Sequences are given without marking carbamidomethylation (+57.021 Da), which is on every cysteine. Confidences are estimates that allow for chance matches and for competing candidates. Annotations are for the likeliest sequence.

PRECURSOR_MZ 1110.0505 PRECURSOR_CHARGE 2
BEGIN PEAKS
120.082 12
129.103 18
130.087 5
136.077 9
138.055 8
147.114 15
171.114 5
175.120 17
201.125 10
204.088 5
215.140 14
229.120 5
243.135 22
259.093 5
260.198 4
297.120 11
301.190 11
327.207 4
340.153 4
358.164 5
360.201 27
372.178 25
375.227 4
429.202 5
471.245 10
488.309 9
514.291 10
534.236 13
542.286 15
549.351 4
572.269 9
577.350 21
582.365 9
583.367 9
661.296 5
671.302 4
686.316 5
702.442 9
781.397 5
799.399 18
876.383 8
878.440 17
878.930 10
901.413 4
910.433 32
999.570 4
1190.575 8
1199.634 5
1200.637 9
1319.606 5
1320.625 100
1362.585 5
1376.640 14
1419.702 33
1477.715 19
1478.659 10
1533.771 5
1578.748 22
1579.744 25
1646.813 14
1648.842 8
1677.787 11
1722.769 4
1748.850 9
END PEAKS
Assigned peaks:
* 147.11 = y1
* 260.20 = y2
* 375.23 = y3
* 488.31 = y4
* 702.44 = y6
* 1190.58 = y10
* 1319.61 = y11
* 1376.64 = y12
* 1477.72 = y13
* 1578.75 = y14
* 1677.79 = y15
* 1748.85 = y16
* 243.14 = b2
* 372.18 = b3
* 471.25 = b4
* 542.29 = b5
* 129.10 = y1-H2O
* 130.09 = y1-NH3
* 215.14 = a2
* 514.29 = a5
* 340.15 = internal-EEV-H2O
* 358.16 = internal-EEV
* 429.20 = internal-EEVA
* 1579.74 = y14+i
Proposed peptide: LEEVAVTTGEEDEDTILDLK - 99%
Modified residues: none
Chemical formula: C94H155N21O40
Error: +5.6 ppm
Bonds covered: 14 of 19
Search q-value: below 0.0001
Measured neutral mass: 2218.086 Da

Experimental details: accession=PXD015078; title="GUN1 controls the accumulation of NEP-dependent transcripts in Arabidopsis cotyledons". Sample: Arabidopsis thaliana. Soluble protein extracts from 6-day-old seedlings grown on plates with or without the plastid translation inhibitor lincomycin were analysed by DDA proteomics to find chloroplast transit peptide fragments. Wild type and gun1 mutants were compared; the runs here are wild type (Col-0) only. Sample details: strain: Col-0; genotype: wild type; material: seedlings (cotyledons); treatment: lincomycin; time: 6 days after sowing; extract: soluble protein fraction. Proteins were proteolysed with trypsin. Note that the instrument was Q Exactive.